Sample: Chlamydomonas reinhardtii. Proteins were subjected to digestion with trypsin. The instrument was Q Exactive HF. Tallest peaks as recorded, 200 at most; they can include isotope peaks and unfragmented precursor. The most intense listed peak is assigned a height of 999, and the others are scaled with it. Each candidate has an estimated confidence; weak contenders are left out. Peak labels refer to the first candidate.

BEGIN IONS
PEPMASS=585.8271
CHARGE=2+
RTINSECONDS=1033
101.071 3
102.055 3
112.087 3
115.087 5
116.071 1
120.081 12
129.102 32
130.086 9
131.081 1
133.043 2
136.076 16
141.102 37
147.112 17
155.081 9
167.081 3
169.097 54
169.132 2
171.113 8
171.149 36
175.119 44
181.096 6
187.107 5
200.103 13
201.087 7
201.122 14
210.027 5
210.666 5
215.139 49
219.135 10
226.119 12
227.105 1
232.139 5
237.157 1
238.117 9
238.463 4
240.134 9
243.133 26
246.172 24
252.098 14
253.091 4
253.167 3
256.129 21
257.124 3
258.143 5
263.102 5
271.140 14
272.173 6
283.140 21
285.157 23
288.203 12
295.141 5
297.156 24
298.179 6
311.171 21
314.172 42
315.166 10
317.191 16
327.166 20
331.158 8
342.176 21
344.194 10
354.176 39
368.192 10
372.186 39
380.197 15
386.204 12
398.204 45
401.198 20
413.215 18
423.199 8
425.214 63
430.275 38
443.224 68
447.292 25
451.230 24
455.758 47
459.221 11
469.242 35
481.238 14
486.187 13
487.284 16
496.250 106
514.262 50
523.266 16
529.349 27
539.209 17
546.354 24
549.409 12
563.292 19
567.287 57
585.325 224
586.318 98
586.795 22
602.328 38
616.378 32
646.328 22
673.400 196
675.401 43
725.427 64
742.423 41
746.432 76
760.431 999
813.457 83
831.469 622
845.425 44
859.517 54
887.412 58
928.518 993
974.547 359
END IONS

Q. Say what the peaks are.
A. y1 +R at 175.12, y3 +AA at 317.19, y4 +L at 430.28, y5 +V at 529.35, y6 +S at 616.38, y7 +G at 673.40, y8 +S at 760.43, y9 +A at 831.47, y10 +P at 928.52, b2 +LE at 243.13, y8-18 at 742.42, y9-18 at 813.46, y10-18^2 at 455.76, a2 at 215.14, internal-PA-28 at 141.10, internal-PA at 169.10, internal-SV at 187.11, internal-PAS-18 at 238.12, internal-PAS at 256.13, imm E at 102.06, imm R-17 at 112.09

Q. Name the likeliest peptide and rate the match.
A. LEPASGSVLAAR
Estimated probability: 0.99
Alternative assignments: none found